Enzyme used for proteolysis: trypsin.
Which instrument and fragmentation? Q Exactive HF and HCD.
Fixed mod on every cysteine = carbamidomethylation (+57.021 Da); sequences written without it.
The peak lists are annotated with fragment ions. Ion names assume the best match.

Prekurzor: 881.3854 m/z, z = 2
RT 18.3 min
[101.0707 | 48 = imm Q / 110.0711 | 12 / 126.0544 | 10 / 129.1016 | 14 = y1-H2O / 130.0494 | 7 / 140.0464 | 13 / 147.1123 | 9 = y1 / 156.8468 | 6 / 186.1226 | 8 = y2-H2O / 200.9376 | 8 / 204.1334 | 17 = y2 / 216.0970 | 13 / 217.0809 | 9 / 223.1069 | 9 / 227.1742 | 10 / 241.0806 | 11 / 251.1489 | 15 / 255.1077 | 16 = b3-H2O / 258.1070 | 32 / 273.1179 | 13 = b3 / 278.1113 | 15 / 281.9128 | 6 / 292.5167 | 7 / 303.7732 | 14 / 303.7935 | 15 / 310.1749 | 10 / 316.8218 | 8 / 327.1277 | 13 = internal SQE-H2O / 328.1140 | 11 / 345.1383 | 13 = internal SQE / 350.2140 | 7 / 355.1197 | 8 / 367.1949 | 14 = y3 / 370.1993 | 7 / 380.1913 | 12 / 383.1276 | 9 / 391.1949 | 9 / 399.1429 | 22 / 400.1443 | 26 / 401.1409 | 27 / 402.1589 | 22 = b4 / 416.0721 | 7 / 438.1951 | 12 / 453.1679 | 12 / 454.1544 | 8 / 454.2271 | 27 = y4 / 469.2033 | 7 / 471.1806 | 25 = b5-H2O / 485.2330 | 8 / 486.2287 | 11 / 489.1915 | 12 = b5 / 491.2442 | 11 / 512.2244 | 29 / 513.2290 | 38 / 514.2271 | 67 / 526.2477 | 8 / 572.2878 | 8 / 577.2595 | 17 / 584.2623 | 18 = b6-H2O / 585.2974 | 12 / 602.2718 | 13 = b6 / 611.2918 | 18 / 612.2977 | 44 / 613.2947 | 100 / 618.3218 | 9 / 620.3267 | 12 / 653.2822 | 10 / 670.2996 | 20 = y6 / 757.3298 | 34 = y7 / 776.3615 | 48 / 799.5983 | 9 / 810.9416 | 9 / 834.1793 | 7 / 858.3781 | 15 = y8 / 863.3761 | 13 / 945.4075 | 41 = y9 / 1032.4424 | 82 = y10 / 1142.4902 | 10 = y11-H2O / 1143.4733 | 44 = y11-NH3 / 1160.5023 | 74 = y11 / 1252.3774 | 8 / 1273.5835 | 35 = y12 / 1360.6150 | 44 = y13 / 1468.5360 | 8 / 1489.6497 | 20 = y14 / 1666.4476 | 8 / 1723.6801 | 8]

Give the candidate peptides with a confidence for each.
* GSQESIQSSTSSESYGK (99%)

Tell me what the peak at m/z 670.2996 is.
Ion y6 is the peak at m/z 670.2996: the last 6 residues (SESYGK), charge 1+.

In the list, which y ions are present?
y1, y2, y3, y4, y6, y7, y8, y9, y10, y11, y12, y13 and y14.

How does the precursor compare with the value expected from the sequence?
The calculated value is m/z 881.3923, and the resulting error is -7.8 ppm.